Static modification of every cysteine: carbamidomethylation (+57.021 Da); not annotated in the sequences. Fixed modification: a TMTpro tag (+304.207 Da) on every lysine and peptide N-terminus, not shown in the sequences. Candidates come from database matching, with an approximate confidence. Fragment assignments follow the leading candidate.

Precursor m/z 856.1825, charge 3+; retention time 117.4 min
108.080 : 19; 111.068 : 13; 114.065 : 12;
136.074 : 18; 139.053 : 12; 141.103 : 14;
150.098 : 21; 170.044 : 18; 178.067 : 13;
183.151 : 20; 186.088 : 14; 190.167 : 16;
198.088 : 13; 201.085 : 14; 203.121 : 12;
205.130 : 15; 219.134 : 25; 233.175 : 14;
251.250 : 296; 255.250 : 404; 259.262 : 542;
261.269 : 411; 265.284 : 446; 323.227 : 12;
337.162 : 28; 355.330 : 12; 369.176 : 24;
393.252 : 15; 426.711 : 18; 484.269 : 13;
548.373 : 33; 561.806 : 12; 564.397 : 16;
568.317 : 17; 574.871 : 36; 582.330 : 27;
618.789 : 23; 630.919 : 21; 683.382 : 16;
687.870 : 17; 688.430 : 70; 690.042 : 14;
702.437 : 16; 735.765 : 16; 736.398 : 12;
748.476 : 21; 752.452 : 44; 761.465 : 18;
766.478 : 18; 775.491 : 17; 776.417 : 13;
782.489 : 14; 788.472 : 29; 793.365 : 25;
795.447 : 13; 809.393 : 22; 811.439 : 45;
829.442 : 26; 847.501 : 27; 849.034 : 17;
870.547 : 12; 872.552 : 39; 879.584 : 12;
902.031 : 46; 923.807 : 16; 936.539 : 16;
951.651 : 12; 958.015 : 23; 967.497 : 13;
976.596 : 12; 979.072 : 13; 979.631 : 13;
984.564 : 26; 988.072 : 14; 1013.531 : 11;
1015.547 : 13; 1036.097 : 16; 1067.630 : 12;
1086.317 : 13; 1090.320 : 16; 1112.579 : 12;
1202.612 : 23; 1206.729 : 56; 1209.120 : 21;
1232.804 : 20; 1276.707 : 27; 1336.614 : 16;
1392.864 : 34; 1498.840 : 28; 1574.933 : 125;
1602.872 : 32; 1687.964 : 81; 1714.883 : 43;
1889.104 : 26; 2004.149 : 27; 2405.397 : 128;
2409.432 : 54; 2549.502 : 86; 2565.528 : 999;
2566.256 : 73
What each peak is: y2 +LK = 564.397 | b3 +LKE = 979.631 | b6^2 +PAL = 630.919 | b8^2 +NE = 752.452 | b9 +A = 1574.933 | b12 +NLS = 1889.104 | b12-NH3^2 = 936.539 | a3 = 951.651
Assignment: LKEPALNEANLSNLK
Confidence: 0.25
Precursor neutral mass: 2565.526 Da

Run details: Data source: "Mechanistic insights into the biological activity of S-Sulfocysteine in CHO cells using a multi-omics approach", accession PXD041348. Biological source: Cricetulus griseus. Conditions of this sample: run type: fraction series; strain: CHO-K1 GS; material: cells; extract: tryptic peptides, high pH reversed-phase fraction; fraction: fraction 3. Digestion protease: trypsin. Instrument = timsTOF Pro.